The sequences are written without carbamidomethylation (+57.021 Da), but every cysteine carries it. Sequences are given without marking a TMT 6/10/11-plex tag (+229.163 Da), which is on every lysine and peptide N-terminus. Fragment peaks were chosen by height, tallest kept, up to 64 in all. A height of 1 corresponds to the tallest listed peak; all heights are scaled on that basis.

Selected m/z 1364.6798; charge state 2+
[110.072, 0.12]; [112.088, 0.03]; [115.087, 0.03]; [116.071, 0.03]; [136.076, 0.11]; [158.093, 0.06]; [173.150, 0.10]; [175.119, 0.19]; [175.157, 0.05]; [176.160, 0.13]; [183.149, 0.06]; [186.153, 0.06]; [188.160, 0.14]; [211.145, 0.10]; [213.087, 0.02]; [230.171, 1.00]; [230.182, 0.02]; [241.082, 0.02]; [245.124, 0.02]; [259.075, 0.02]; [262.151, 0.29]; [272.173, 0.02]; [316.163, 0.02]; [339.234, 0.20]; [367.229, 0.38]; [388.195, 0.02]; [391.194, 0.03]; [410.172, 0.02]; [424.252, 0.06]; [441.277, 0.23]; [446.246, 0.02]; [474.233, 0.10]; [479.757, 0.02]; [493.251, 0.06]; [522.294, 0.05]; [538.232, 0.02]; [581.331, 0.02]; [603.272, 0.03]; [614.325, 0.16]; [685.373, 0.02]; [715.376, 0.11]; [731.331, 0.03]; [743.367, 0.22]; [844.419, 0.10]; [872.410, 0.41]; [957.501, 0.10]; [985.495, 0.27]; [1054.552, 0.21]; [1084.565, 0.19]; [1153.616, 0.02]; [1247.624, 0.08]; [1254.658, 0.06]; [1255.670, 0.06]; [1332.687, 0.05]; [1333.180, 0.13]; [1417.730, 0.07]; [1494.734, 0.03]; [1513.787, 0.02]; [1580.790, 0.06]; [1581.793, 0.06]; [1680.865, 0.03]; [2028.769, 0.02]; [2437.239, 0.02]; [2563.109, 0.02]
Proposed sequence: HGW[+3.9949]EELVYYTVPLIQEM[+15.9949]ESR, high, 85%
Modifications: oxidation to kynurenine on W3 and oxidation on M17; Error: +1.2 ppm; Protein: Protein NipSnap homolog 2 (Nipsnap2, O55126); Position in protein: 251-270; Protein's organism: Mus musculus; Neutral mass: 2727.345 Da
Identified fragments:
110.072 → immonium H
112.088 → immonium R-NH3
136.076 → immonium Y
158.093 → y1-NH3
175.119 → y1
183.149 → internal PL-CO
211.145 → internal PL
230.171 → tag ion
245.124 → y2-NH3
262.151 → y2
339.234 → a1
367.229 → b1
391.194 → y3
424.252 → b2
474.233 → y4-CH4SO
538.232 → y4
581.331 → internal PLIQE
603.272 → y5-CH4SO
614.325 → b3
715.376 → a4
731.331 → y6-CH4SO
743.367 → b4
844.419 → a5
872.410 → b5
957.501 → a6
985.495 → b6
1054.552 → y9-CH4SO
1084.565 → b7
1153.616 → y10-CH4SO
1247.624 → b8
1332.687 → p-CH4SO++
1333.180 → p-CH4SO++ isotope
1417.730 → y12-CH4SO
1580.790 → y13-CH4SO
1581.793 → y13-CH4SO isotope

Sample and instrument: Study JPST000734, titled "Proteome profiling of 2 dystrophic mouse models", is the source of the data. Species: Mus musculus. Experimental condition: strain: C57BL/6 background; material: tibialis anterior muscle; health: mixed: healthy and Duchenne muscular dystrophy models; time: 16 weeks of age; multiplexed genotypes: wild type, mdx, mdx52 (3 mice each); fraction: IEF fraction 46. Enzyme used for proteolysis: trypsin. The spectra come from Q Exactive, and fragmentation was by HCD.